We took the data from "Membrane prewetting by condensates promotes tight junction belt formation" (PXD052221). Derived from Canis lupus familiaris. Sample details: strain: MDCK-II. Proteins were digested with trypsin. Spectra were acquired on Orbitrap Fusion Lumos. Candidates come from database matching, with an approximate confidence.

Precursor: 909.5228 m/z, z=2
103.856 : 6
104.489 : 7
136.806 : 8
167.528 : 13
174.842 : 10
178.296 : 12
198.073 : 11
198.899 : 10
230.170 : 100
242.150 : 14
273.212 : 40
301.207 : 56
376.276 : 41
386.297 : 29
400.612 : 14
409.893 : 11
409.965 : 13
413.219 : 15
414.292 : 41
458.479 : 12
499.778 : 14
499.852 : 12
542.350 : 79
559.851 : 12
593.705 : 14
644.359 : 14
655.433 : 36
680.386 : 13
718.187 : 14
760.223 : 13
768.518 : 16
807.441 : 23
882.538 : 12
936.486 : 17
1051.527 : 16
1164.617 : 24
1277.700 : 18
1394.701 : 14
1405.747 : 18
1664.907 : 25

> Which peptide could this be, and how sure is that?
(tmt)-AIQILNEGASSEK(tmt), 99%

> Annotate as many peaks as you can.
{"whole tag": 230.170, "internal IQ": 242.150, "a1": 273.212, "b1": 301.207, "y1": 376.276, "a2": 386.297, "b2": 414.292, "b3": 542.350, "b4": 655.433, "b5": 768.518, "y6": 807.441, "y7": 936.486}

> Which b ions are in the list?
b1, b2, b3, b4 and b5.

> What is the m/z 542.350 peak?
At m/z 542.350: b3, corresponding to the first 3 residues (AIQ), charge 1+.